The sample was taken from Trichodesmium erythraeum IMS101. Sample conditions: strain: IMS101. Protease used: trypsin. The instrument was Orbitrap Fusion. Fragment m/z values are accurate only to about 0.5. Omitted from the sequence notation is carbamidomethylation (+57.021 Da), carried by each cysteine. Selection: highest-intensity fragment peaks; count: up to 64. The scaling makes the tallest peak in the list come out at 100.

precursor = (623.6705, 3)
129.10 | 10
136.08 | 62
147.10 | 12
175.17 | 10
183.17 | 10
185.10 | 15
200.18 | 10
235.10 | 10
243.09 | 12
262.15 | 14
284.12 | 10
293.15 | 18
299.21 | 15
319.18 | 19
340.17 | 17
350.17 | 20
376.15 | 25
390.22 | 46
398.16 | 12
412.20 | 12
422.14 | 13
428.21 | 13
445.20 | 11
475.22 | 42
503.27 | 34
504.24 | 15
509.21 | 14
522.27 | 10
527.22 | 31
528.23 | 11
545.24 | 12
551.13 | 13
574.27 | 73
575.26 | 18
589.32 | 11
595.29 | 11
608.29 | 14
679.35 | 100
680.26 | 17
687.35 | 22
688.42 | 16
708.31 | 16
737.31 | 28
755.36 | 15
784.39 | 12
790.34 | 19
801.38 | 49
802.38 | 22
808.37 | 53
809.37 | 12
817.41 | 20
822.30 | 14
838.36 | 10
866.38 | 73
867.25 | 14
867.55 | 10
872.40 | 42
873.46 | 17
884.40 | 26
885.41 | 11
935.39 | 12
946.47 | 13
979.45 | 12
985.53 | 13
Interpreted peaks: 147.10 -> y1 | 262.15 -> y2 | 319.18 -> y3 | 390.22 -> y4 | 503.27 -> y5 | 574.27 -> y6 | 687.35 -> y7 | 801.38 -> y8 | 872.40 -> y9 | 985.53 -> y10 | 545.24 -> b5 | 755.36 -> b7 | 884.40 -> b8 | 129.10 -> y1-H2O | 784.39 -> y8-NH3 | 398.16 -> b4-H2O | 527.22 -> b5-H2O | 737.31 -> b7-H2O | 866.38 -> b8-H2O | 979.45 -> b9-H2O | 504.24 -> y5 iso1 | 575.26 -> y6 iso1 | 802.38 -> y8 iso1 | 867.25 -> b8-H2O iso1 | 873.46 -> y9 iso1 | 885.41 -> b8 iso1
Matches:
- ETGKEPLELANLALAGDK: very strong
Calculated mass: 1867.9891 Da
Error: +0.3 ppm
Bonds covered: 12 of 17
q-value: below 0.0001
Species: Trichodesmium erythraeum
Neutral mass: 1867.990 Da